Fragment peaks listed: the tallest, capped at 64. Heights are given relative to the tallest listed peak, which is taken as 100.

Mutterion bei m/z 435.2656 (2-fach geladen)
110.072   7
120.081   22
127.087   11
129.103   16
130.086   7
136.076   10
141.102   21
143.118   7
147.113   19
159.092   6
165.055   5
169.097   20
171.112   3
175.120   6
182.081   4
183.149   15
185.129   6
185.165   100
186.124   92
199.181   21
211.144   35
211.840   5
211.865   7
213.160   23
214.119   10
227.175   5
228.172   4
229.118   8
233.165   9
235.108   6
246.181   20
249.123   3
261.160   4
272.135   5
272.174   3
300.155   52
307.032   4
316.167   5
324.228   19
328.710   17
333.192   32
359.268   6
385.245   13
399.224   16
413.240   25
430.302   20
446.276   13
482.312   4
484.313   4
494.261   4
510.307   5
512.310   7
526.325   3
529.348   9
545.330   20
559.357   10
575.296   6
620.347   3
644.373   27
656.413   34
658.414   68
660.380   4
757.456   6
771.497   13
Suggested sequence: NVPLIWK (confident)
Precursor mass error: -0.5 ppm
Intensity explained: 29%
Backbone bonds with an ion: 5 of 6
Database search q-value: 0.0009
Protein's organism: Saccharomyces cerevisiae
Precursor neutral mass: 868.517 Da
Order taken from the database: N1-V2
Fragment annotation:
129.103	y1-H2O
130.086	y1-NH3
147.113	y1
159.092	imm W
186.124	a2
214.119	b2
316.167	y2-NH3
324.228	PLI internal
328.710	y5²⁺
333.192	y2
446.276	y3
510.307	PLIW internal
559.357	y4
656.413	y5

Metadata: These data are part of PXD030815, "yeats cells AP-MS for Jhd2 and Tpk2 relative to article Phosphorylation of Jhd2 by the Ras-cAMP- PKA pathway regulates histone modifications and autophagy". Source species: Saccharomyces cerevisiae. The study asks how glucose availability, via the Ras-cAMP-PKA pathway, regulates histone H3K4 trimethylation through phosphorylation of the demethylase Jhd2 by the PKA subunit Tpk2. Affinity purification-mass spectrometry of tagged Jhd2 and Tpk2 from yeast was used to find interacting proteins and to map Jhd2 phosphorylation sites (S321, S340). Conditions of this sample: material: affinity-purified protein complexes from cell lysate; medium: YPD rich medium; time: grown to OD600 1.0; extract: anti-FLAG or IgG bead affinity purification, on-bead trypsin digest. The digest was prepared with trypsin. Mass spectrometer: Q Exactive HF. Fragmentation method: HCD.